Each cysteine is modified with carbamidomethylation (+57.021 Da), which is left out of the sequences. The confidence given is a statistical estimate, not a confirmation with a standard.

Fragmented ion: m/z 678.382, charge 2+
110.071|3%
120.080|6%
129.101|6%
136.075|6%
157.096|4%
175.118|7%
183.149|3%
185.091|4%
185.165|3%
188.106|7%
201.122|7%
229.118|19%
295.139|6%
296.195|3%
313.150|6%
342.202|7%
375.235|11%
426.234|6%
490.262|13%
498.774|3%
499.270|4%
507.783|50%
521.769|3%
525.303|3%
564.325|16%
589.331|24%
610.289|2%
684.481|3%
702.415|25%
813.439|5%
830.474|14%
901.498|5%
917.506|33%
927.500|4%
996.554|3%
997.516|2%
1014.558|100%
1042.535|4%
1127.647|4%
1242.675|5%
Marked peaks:
y1: 175.118
y3: 375.235
y4: 490.262
y5: 589.331
y6: 702.415
y7: 830.474
y8: 917.506
y9: 1014.558
y9^2: 507.783
y10: 1127.647
y10^2: 564.325
y11: 1242.675
b2: 229.118
b3: 342.202
y7-17: 813.439
y9-18: 996.554
y9-18^2: 498.774
y9-17^2: 499.270
a2: 201.122
int PS-28: 157.096
int PS: 185.091
int PSQ-18: 295.139
int PSQ: 313.150
int LPSQ: 426.234
int PSQLV: 525.303
Best candidate: LDLPSQLVDSLR
P(correct): 0.99
Not ruled out: none close
Formula: C59H102N16O20
Theoretical neutral mass: 1354.7456 Da
Explained intensity: 86%
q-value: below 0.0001
Source protein: RNA helicase (KIW84_030752, A0A9D4XTH6)
Protein positions: 122-133
Species: Pisum sativum

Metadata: Biological source: Lathyrus oleraceus. Sample details: material: chloroplast membrane fraction; extract: sucrose gradient membrane fraction, in-gel tryptic digest. The protease here was trypsin. Acquisition was done on Orbitrap Eclipse.